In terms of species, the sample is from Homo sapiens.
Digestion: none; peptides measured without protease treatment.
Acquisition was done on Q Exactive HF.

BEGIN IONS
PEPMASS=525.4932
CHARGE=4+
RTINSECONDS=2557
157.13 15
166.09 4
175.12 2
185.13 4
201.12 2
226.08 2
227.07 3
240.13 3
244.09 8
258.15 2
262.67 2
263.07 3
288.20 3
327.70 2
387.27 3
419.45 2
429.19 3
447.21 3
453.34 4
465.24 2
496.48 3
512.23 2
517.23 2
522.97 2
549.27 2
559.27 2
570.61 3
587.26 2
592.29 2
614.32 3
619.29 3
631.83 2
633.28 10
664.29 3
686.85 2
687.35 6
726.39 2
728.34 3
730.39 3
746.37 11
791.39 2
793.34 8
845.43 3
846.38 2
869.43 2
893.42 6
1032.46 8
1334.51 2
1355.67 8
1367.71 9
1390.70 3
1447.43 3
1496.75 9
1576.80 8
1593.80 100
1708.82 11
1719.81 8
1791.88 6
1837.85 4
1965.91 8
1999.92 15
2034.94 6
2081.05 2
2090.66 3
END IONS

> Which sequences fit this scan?
* DQM[Oxidation]DPEQDREISDHVLR | secure, 99%

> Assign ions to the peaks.
* 175.12 = y_1+
* 288.20 = y_2+
* 387.27 = y_3+
* 262.67 = y_4++
* 726.39 = y_6+
* 1367.71 = y_11+
* 1496.75 = y_12+
* 1593.80 = y_13+
* 1708.82 = y_14+
* 619.29 = y_15+++
* 244.09 = b_2+
* 1791.88 = y_15-CH4SO+
* 1837.85 = y_15-H2O+
* 1965.91 = y_16-H2O+
* 226.08 = b_2-H2O+
* 227.07 = b_2-NH3+
* 201.12 = int IS
* 263.07 = int M[Oxidation]D

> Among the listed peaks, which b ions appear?
b2.

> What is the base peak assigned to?
m/z 1593.80, ion y_13+, the last 13 residues (PEQDREISDHVLR), charge 1+.

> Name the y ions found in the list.
y1, y2, y3, y4, y6, y11, y12, y13, y14 and y15.